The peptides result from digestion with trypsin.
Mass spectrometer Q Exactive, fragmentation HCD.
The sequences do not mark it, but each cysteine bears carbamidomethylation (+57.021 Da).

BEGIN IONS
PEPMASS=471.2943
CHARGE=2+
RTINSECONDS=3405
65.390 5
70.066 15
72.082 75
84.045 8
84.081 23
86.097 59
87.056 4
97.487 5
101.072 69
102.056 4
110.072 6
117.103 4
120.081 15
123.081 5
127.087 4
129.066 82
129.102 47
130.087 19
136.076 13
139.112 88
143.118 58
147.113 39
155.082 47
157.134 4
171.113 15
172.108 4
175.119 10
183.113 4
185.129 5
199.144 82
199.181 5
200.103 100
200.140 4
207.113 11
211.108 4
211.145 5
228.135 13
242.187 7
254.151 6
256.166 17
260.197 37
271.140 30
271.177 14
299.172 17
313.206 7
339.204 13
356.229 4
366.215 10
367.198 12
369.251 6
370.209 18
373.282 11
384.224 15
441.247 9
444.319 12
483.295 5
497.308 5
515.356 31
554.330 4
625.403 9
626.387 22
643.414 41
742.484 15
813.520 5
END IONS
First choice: GAAVQAAILK (firm)
Modified residues: none | Chemical formula: C42H76N12O12 | Mass error: +3.7 ppm | Backbone bonds with an ion: 8 of 9 | Cleavage: one end was not made by the enzyme | Order not fixed by the main ion series: G1-A2
Identified fragments:
m/z 72.082: imm V
m/z 84.045: imm Q-NH3
m/z 84.081: imm K-NH3
m/z 86.097: imm L/I
m/z 101.072: a2
m/z 129.066: b2
m/z 129.102: y1-H2O
m/z 130.087: y1-NH3
m/z 143.118: internal AV-CO
m/z 147.113: y1
m/z 157.134: internal AI-CO
m/z 171.113: internal AV
m/z 172.108: a3
m/z 185.129: internal AI
m/z 200.103: b3
m/z 200.140: internal VQ-CO
m/z 228.135: internal VQ
m/z 242.187: y2-H2O
m/z 256.166: internal AAI
m/z 260.197: y2
m/z 271.140: internal QAA
m/z 271.177: a4
m/z 299.172: b4
m/z 369.251: internal AAIL
m/z 370.209: internal AAVQ
m/z 373.282: y3
m/z 384.224: internal QAAI
m/z 444.319: y4
m/z 515.356: y5
m/z 626.387: y6-NH3
m/z 643.414: y6
m/z 742.484: y7
m/z 813.520: y8